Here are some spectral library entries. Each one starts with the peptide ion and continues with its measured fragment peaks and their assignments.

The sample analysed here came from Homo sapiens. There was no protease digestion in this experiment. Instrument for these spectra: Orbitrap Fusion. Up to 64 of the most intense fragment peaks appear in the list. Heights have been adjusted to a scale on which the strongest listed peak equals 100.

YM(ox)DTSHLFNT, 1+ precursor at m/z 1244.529
171.076, int 7; 173.482, int 69; 179.093, int 9; 197.103, int 9; 207.087, int 11; 217.082, int 7
223.155, int 27; 225.098, int 31; 228.113, int 33; 230.081, int 27; 251.150, int 27; 263.069, int 6
269.207, int 6; 306.774, int 5; 326.146, int 15; 338.182, int 20; 339.145, int 6; 362.136, int 10 [b3-CH4SO]
380.208, int 16; 423.160, int 6; 439.231, int 6; 441.173, int 13; 526.264, int 8; 527.182, int 9 [b4]
550.219, int 7; 554.260, int 6; 567.974, int 10; 631.320, int 26 [y5]; 641.269, int 13; 659.278, int 38
669.263, int 27; 687.272, int 50 [b6-CH4SO]; 700.412, int 15; 700.913, int 13; 705.268, int 9; 717.957, int 8
718.352, int 10 [y6]; 723.278, int 35 [a6]; 733.155, int 8; 733.260, int 32 [b6-H2O]; 751.271, int 50 [b6]; 772.363, int 52
782.349, int 15; 788.097, int 9; 800.358, int 84 [b7-CH4SO]; 819.401, int 14 [y7]; 836.361, int 37 [a7]; 857.063, int 9
864.355, int 61 [b7]; 919.429, int 16; 929.417, int 10; 947.425, int 47 [b8-CH4SO]; 957.442, int 8; 983.429, int 12 [a8]
991.452, int 10; 1011.423, int 34 [b8]; 1021.350, int 8; 1061.464, int 45 [b9-CH4SO]; 1086.530, int 15; 1125.465, int 33 [b9]
1162.522, int 18; 1163.499, int 17; 1180.526, int 100 [precursor-CH4SO]; 1226.517, int 13 [precursor-H2O]
Estimated probability: 99%

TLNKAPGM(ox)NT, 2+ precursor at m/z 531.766
84.080, int 2 [imm. K-NH3]; 86.097, int 3 [imm. L/I]; 87.055, int 2 [imm. N]; 101.071, int 2; 110.072, int 1; 129.103, int 2
173.484, int 3; 187.145, int 22 [a2]; 215.141, int 7 [b2]; 216.099, int 2 [y2-H2O]; 217.083, int 2 [y2-NH3]; 226.119, int 1 [int. APG]
234.109, int 2 [y2]; 243.146, int 1 [int. NK]; 411.888, int 1; 416.162, int 1 [int. PGM(ox)N]; 457.280, int 2 [b4]; 471.223, int 2 [y5-CH4SO]
472.241, int 3 [b9++]; 497.691, int 1; 499.772, int 1 [precursor-CH4SO++]; 510.304, int 1 [b5-H2O]; 528.319, int 7 [b5]; 535.222, int 14 [y5]
584.263, int 1; 606.260, int 4 [y6]; 734.353, int 2 [y7]; 784.397, int 2 [y8-CH4SO]; 829.427, int 2 [b8]; 830.387, int 2 [y8-H2O]
831.375, int 3 [y8-NH3]; 848.398, int 26 [y8]; 1044.521, int 12; 1062.533, int 100 [precursor]
Estimated probability: 99%

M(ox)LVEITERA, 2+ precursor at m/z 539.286
84.080, int 2; 86.096, int 6 [imm. L/I]; 129.102, int 2; 141.102, int 1; 146.590, int 1; 146.598, int 3
146.606, int 4; 146.624, int 3; 146.632, int 2; 146.639, int 1; 146.647, int 1; 169.134, int 4
197.128, int 2 [b2-CH4SO]; 229.118, int 1; 233.132, int 10 [a2]; 246.156, int 1 [y2]; 261.127, int 4 [b2]; 296.197, int 2 [b3-CH4SO]
301.060, int 1; 358.198, int 1; 360.196, int 6 [b3]; 476.247, int 5 [y4]; 522.139, int 1; 535.314, int 1
589.331, int 7 [y5]; 599.117, int 1; 633.303, int 2; 647.336, int 1; 700.363, int 1 [y6-H2O]; 718.374, int 21 [y6]
746.396, int 2; 817.440, int 22 [y7]; 874.445, int 2; 930.526, int 2 [y8]; 940.510, int 5; 977.552, int 4
988.512, int 2 [b8]; 1013.563, int 7; 1060.543, int 4; 1077.105, int 15; 1077.563, int 100 [precursor]
Estimated probability: 99%

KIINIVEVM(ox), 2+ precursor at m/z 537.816
84.045, int 5 [imm. E-H2O]; 84.081, int 16 [imm. K-NH3]; 86.097, int 49 [imm. L/I]; 87.044, int 4; 89.060, int 5; 110.072, int 4
118.087, int 4; 120.081, int 12; 129.103, int 21; 132.103, int 9; 136.076, int 7; 143.119, int 6
149.046, int 5; 166.054, int 62 [y1]; 173.130, int 6; 173.481, int 13; 187.145, int 4; 197.166, int 5
201.125, int 9 [y2-CH4SO]; 228.136, int 7; 229.120, int 7; 233.151, int 11; 239.096, int 4; 265.124, int 23 [y2]
281.052, int 5; 301.062, int 27; 341.219, int 4 [int. IIN]; 355.273, int 8 [b3]; 376.157, int 5 [y3-H2O]; 394.168, int 6 [y3]
429.235, int 6 [y4-CH4SO]; 463.737, int 13; 471.269, int 4; 493.237, int 14 [y4]; 504.111, int 12; 505.820, int 5 [precursor-CH4SO++]
520.144, int 9; 520.279, int 14; 528.817, int 4 [precursor-H2O++]; 529.281, int 7; 554.407, int 5 [a5]; 582.402, int 28 [b5]
597.121, int 53; 599.122, int 37; 629.294, int 21; 681.470, int 26 [b6]; 690.951, int 5; 692.946, int 6
719.055, int 6; 720.365, int 7 [y6]; 742.380, int 12; 799.399, int 4; 810.515, int 39 [b7]; 825.415, int 11
831.073, int 8; 833.069, int 14; 843.428, int 15; 909.583, int 54 [b8]; 926.458, int 5; 944.474, int 10
1009.215, int 23; 1041.276, int 23; 1074.633, int 100 [precursor]; 1075.560, int 17
Estimated probability: 99%